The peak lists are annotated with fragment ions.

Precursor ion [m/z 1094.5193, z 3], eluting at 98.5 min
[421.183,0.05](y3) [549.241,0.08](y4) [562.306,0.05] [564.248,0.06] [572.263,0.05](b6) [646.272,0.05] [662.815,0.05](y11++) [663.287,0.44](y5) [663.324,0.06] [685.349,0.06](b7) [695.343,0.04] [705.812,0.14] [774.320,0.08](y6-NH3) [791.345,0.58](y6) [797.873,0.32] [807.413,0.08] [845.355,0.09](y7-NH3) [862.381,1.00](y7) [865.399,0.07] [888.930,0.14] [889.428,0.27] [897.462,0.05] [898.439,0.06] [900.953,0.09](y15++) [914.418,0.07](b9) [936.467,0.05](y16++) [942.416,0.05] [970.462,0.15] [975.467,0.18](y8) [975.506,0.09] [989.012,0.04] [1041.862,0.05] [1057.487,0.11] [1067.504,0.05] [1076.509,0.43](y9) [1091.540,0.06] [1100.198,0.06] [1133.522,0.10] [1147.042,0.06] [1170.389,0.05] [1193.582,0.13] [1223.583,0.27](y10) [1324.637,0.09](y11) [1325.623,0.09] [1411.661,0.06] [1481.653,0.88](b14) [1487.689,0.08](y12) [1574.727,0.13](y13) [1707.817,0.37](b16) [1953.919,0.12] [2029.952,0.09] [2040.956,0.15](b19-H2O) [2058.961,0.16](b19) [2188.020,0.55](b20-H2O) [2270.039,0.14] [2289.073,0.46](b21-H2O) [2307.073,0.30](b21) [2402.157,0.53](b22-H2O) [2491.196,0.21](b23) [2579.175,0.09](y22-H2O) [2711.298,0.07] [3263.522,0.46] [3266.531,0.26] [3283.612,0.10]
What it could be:
#1 AAVSDQLDNTYTMALLSYTFTLAQNQDMR, very high
Modified residues: none | Formula: C141H221N37O49S2 | Theoretical neutral mass: 3280.5380 Da | Precursor mass error: -0.6 ppm | Matched intensity: 67% | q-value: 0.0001 | Observed mass: 3280.536 Da

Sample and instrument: Digest: trypsin. Spectrometer: timsTOF Pro.